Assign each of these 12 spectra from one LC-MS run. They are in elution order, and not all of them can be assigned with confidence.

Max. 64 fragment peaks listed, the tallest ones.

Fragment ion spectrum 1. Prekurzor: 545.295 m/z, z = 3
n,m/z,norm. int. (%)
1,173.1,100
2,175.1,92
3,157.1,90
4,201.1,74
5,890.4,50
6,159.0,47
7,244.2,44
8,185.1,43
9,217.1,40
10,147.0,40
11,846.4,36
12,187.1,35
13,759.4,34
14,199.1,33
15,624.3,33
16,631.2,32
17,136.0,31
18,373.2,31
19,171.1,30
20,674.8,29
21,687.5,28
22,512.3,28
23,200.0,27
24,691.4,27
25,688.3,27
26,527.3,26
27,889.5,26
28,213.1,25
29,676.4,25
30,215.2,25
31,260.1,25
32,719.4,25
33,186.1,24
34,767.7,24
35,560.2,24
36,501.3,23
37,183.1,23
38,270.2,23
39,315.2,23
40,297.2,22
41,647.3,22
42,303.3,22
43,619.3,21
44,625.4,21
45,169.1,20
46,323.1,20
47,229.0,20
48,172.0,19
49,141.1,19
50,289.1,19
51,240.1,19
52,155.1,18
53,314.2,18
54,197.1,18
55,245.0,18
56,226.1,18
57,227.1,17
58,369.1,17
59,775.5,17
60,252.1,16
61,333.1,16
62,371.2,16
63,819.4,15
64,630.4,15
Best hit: VSSINDKSDWKVVR with an M+1 precursor
Est. probability: 98%
PTMs: none | Theoretical neutral mass: 1631.8631 Da | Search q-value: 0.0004 | Protein's organism: Homo sapiens
Explained peaks:
y1: 175.1
y1-18: 157.1
imm(W): 159.0
b2: 187.1
y10^2: 624.3
b11^2: 631.2
y3: 373.2
y5: 687.5
y7: 889.5
y13^2: 767.7
y4 or b5: 501.3
b2-18: 169.1

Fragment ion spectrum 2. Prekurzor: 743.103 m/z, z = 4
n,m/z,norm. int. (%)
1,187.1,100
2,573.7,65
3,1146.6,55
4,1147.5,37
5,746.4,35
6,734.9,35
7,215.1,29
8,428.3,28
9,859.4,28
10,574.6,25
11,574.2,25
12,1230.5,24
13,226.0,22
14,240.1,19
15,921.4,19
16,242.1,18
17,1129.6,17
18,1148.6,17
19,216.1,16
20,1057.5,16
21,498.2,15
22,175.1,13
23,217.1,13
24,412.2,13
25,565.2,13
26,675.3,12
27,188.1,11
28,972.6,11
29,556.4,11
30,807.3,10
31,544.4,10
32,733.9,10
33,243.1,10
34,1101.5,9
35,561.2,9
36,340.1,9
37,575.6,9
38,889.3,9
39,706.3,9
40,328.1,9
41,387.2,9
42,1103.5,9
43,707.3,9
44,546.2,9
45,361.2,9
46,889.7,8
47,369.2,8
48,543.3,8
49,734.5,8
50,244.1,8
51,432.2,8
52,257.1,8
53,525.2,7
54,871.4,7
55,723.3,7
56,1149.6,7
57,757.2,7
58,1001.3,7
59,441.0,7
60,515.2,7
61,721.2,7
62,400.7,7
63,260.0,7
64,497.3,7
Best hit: TISQIKSESEMETDSGVPQNTGMKNEK with an M+1 precursor
Est. probability: 90%
PTMs: none | Theoretical neutral mass: 2967.3801 Da | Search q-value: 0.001 | Protein's organism: Homo sapiens
Explained peaks:
a2: 187.1
y10^2: 573.7
y10: 1146.6
y10+i: 1147.5
b2: 215.1
y8: 921.4
y10-17: 1129.6
b4-18: 412.2
y7: 807.3
y6: 706.3
b10: 1103.5
b5: 543.3

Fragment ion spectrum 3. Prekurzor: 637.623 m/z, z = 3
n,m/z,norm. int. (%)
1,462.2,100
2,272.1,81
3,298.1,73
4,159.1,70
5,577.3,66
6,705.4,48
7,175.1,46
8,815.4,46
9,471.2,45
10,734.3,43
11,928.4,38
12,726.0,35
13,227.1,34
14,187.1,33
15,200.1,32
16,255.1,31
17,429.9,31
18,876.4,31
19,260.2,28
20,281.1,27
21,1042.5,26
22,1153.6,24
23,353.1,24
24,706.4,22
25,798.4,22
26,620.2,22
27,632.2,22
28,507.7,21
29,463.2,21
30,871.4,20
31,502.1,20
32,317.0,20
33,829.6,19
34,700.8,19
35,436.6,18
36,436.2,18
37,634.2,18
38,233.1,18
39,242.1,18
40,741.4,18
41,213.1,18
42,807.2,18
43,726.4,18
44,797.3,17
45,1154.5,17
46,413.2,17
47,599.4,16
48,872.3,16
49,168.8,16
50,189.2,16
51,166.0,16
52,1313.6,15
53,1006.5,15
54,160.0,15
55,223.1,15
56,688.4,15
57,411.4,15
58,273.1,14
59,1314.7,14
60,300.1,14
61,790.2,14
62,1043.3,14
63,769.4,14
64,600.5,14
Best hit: WIC(+57.02)HC(+57.02)FMAVKDTGER with an M+1 precursor
Est. probability: 99%
PTMs: carbamidomethylation on C3 and carbamidomethylation on C5 | Theoretical neutral mass: 1908.8433 Da | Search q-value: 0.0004 | Protein's organism: Homo sapiens
Explained peaks:
y4: 462.2
a2: 272.1
imm(W): 159.1
y5: 577.3
y6: 705.4
y1: 175.1
y12^2: 726.0
y10: 1153.6
y6+i: 706.4
y4+i: 463.2
y10+i: 1154.5
y11: 1313.6
y9: 1006.5
y6-17: 688.4
y11+i: 1314.7
b2: 300.1

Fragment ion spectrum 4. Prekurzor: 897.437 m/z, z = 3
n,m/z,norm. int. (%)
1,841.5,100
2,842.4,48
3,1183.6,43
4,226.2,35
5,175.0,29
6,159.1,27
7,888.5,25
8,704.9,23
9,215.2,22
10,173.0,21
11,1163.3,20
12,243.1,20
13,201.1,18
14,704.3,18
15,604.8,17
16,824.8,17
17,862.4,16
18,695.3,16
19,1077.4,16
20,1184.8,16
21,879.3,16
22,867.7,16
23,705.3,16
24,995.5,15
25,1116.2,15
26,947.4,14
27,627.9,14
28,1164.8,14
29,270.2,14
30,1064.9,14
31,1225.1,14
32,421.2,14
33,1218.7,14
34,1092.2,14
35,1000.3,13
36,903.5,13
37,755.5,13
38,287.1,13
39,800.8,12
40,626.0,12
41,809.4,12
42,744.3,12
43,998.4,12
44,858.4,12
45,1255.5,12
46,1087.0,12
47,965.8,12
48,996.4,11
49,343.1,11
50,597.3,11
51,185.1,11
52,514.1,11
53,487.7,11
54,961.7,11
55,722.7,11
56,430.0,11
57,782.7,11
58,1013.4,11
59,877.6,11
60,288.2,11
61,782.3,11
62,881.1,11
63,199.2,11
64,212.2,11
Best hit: ELTGHMRPNGC(+57.02)PGVGLGDPQAIQER with an M+1 precursor
Est. probability: 85%
PTMs: carbamidomethylation on C11 | Theoretical neutral mass: 2688.2861 Da | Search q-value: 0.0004 | Protein's organism: Homo sapiens
Explained peaks:
y7: 841.5
y7+i: 842.4
y11: 1183.6
y1: 175.0
a2: 215.2
b2: 243.1
b13^2: 704.3
y11+i: 1184.8
b17^2: 867.7
y9-18: 995.5
y7^2: 421.2
y2-17: 287.1
y6: 744.3
y9-18+i: 996.4
y9: 1013.4
b15^2: 782.3

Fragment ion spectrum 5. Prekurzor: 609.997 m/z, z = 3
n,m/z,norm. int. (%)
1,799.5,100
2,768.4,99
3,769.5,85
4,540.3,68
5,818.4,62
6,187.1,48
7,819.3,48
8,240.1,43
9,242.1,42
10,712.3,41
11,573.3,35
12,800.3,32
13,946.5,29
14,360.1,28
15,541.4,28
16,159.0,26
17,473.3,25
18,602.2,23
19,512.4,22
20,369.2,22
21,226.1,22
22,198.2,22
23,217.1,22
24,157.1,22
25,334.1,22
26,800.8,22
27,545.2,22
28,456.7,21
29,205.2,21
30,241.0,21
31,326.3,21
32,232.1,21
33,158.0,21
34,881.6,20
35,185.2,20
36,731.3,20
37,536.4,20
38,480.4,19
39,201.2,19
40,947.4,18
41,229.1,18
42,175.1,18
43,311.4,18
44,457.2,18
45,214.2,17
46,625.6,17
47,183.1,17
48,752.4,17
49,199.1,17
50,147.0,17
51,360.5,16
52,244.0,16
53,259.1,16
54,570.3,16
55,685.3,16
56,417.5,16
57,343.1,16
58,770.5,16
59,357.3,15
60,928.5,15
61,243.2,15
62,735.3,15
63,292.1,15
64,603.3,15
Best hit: RVLGNLDLQSEEIQGR with an M+1 precursor
Est. probability: 99%
PTMs: none | Theoretical neutral mass: 1825.9646 Da | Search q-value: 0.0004 | Protein's organism: Homo sapiens
Explained peaks:
b7: 768.4
b5: 540.3
y7: 818.4
y8: 946.5
y3: 360.1
b5+i: 541.4
y4: 473.3
y5: 602.2
b3: 369.2
y1-18: 157.1
y2: 232.1
b8: 881.6
b3^2: 185.2
y6: 731.3
y8+i: 947.4
y1: 175.1

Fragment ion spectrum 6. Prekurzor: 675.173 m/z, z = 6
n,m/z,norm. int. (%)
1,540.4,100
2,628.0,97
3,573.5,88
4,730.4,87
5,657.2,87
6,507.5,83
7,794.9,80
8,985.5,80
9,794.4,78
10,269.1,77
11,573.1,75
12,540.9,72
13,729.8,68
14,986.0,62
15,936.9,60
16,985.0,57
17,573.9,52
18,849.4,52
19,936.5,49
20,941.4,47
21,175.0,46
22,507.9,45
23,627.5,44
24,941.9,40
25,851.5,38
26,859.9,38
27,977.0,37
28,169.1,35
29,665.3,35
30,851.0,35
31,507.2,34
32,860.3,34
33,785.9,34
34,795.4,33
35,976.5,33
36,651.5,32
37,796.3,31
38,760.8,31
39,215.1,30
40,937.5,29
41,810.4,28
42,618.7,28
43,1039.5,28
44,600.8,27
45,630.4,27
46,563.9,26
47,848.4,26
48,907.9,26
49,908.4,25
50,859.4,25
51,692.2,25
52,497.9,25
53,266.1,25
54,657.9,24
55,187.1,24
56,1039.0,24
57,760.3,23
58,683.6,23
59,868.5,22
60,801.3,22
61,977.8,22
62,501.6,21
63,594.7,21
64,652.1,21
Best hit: HQGTVTEDKNNASHVVYPVPGNLEEEEWVRPVMKR with an M+1 precursor
Est. probability: 90%
PTMs: none | Theoretical neutral mass: 4043.9912 Da | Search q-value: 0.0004 | Protein's organism: Homo sapiens
Explained peaks:
y24^3 or b17^2: 941.4
y1: 175.0
b19^2: 1039.5
y9^2: 600.8
y5: 630.4
y14^2: 907.9
b16^2: 859.4
b13^2: 692.2
b2: 266.1
b14^2: 760.3
b8 or y7-17: 868.5

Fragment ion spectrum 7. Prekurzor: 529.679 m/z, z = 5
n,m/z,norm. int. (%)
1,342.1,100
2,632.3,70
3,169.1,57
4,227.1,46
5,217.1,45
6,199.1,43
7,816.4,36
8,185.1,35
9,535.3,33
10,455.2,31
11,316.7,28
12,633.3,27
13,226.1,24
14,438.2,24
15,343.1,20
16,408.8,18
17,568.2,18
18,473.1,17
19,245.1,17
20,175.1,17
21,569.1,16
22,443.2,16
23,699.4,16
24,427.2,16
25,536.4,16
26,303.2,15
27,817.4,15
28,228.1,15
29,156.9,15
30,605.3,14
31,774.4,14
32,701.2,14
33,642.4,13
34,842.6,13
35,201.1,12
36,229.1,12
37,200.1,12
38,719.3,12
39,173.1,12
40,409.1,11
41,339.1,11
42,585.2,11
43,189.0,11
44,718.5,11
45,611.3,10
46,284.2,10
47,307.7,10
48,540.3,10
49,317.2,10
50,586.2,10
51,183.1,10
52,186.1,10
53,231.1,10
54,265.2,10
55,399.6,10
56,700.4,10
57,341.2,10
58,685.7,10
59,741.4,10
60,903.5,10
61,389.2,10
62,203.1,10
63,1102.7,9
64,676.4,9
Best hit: IMPEDIIINC(+57.02)SKDAKVPSPPPGHK with an M+1 precursor
Est. probability: 99%
PTMs: carbamidomethylation on C10 | Theoretical neutral mass: 2642.3560 Da | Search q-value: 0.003 | Protein's organism: Homo sapiens
Explained peaks:
b3: 342.1
y6: 632.3
b2-18: 227.1
a2: 217.1
y8: 816.4
y5: 535.3
y6^2: 316.7
y6+i: 633.3
y4: 438.2
y8^2: 408.8
b5-18: 568.2
b2: 245.1
a4: 443.2
y5+i: 536.4
y8+i: 817.4
y7: 719.3
y2: 284.2
y3: 341.2

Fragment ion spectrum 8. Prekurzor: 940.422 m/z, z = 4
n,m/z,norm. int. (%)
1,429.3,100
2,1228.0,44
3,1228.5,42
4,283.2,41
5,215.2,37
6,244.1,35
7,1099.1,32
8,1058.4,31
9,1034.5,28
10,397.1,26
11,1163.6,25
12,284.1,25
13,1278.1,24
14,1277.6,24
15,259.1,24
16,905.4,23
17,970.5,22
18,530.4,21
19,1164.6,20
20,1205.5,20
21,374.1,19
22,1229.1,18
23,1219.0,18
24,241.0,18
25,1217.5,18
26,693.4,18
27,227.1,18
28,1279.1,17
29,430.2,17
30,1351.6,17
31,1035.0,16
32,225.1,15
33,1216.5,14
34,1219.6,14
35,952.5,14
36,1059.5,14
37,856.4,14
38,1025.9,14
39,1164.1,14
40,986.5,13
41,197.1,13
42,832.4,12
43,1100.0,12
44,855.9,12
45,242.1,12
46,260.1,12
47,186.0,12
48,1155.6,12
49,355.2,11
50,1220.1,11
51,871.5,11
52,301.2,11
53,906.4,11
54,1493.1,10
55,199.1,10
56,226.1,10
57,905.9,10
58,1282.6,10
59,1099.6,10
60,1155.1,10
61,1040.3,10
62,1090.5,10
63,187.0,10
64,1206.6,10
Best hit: Q(+0.98)LGDSSGEGPEFVEEEEEVALRSDSEGSDYTPGKK
Est. probability: 35%
Explained peaks:
y4: 429.3
y22^2: 1228.0
b3-17: 283.2
a2: 215.2
y20^2: 1099.1
b11: 1058.4
y19^2: 1034.5
b4-18: 397.1
y21^2: 1163.6
y23^2: 1278.1
y17^2: 905.4
y18^2 or y26-18^3: 970.5
y5: 530.4
b12: 1205.5
y6: 693.4
y4+i: 430.2
y24^2: 1351.6
b2-18: 225.1
y9: 952.5
b11+i: 1059.5
b9: 832.4
y16^2: 855.9
y27^2: 1493.1
b11-18: 1040.3
b12+i: 1206.6

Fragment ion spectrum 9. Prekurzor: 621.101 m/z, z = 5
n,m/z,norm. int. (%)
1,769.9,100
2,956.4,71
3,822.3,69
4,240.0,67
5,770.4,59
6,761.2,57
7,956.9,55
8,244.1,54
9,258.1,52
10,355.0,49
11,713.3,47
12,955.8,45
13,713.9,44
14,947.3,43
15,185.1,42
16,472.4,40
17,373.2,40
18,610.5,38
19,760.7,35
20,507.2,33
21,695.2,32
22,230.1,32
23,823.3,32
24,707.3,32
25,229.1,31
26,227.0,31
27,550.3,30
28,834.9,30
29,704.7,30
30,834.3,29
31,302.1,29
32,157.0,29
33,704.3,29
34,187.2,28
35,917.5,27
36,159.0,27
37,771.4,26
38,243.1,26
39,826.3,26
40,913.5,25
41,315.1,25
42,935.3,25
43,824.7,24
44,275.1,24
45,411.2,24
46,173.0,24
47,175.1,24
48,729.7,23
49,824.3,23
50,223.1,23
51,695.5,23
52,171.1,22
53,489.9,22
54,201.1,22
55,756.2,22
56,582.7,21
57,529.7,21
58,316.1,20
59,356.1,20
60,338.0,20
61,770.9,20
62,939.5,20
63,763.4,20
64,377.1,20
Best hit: KKSEPSSPDHGSSTIEQDLAALDAEMTQK with an M+1 precursor
Est. probability: 90%
PTMs: none | Theoretical neutral mass: 3099.4666 Da | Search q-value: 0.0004 | Protein's organism: Homo sapiens
Explained peaks:
b15^2: 769.9
y7: 822.3
b14^2: 713.3
b18^2: 955.8
y4: 507.2
y7+i: 823.3
y6: 707.3
a2: 229.1
b16^2: 834.3
b14-18^2: 704.3
y8: 935.3
y2: 275.1

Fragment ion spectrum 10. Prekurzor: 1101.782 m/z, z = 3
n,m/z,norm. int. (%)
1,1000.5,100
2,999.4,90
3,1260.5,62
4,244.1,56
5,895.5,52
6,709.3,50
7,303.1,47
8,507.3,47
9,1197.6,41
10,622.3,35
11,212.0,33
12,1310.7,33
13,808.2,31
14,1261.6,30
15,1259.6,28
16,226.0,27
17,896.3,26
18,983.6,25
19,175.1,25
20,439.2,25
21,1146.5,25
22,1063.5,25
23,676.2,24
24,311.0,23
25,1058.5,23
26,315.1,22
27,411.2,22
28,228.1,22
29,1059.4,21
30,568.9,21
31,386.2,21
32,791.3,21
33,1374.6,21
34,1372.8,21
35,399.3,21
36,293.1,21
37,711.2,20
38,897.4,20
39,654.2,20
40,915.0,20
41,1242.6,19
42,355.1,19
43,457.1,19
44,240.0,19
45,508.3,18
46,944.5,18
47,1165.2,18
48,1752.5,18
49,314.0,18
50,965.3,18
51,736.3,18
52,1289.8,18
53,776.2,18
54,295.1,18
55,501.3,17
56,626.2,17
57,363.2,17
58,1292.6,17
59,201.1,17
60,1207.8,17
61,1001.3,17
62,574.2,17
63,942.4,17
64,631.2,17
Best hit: SSSEDDDLDVESDFDDASINSYSVSDGSTSR with an M+2 precursor
Est. probability: 90%
PTMs: none | Theoretical neutral mass: 3300.3186 Da | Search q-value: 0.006 | Protein's organism: Homo sapiens
Explained peaks:
b3-18: 244.1
y9: 895.5
y7: 709.3
y5: 507.3
y6: 622.3
y8: 808.2
y12: 1259.6
y1 or b2: 175.1
b10: 1063.5
y10: 1058.5
y8-17: 791.3
y13: 1372.8
y12-17: 1242.6
y7^2: 355.1
y5+i: 508.3
b18^2: 965.3
b7: 736.3
y3: 363.2

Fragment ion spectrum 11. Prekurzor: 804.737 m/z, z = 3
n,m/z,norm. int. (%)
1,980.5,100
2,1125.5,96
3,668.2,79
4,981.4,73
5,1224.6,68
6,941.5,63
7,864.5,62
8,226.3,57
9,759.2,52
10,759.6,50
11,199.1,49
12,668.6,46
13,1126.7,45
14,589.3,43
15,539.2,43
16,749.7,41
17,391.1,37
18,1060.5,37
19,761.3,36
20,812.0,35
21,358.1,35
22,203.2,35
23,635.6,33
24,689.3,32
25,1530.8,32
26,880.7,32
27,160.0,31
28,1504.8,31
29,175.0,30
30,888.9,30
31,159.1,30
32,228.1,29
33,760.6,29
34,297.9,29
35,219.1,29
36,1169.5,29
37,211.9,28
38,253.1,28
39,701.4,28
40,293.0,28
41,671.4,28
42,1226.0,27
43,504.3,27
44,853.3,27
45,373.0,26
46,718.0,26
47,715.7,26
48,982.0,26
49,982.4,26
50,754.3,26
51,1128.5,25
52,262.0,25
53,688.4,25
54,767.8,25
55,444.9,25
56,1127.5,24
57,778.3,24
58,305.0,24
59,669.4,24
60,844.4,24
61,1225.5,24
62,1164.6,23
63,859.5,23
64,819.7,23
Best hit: RATPIEVLC(+57.02)ENFPEMATYLR with an M+2 precursor
Est. probability: 99%
PTMs: carbamidomethylation on C9 | Theoretical neutral mass: 2409.1821 Da | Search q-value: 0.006 | Protein's organism: Homo sapiens
Explained peaks:
y8: 980.5
b6: 668.2
y8+i: 981.4
y3^2: 226.3
b5: 539.2
y12: 1530.8
b8: 880.7
y1: 175.0
b2: 228.1
b10: 1169.5
b12^2: 715.7
y6: 754.3

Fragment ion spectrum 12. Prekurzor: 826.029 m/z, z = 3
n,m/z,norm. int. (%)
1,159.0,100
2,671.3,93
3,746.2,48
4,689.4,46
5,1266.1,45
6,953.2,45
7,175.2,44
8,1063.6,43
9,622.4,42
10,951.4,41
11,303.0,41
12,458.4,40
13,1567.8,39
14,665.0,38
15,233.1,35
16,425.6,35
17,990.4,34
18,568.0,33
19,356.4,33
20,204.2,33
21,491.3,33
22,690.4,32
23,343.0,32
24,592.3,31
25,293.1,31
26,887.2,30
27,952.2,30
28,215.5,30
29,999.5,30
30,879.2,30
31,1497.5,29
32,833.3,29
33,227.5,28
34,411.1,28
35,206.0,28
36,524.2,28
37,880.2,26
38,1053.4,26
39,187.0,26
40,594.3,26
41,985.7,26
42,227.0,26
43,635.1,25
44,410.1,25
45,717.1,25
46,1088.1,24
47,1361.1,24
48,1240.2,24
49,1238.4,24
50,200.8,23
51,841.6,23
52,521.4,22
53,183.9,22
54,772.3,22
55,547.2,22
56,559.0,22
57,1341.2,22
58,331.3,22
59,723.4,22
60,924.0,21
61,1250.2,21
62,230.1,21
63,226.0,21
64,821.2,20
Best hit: TGAEVPFFETWMQTC(+57.02)MPEEGK with an M+1 precursor
Est. probability: 99%
PTMs: carbamidomethylation on C15 | Theoretical neutral mass: 2474.0593 Da | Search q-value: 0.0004 | Protein's organism: Homo sapiens
Explained peaks:
y8: 951.4
b5: 458.4
y2: 204.2
y14^2: 887.2
y8+i: 952.2
y12: 1497.5
y7-17: 833.3
b3: 230.1

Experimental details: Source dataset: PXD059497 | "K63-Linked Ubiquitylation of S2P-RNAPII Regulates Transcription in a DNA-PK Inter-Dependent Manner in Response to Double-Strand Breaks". Sampled organism(s): Homo sapiens. Digestion protease: trypsin. Mass spectrometer: Orbitrap Fusion Lumos. Fragmentation method: HCD. The fragment scans are low resolution (about ±0.5 m/z).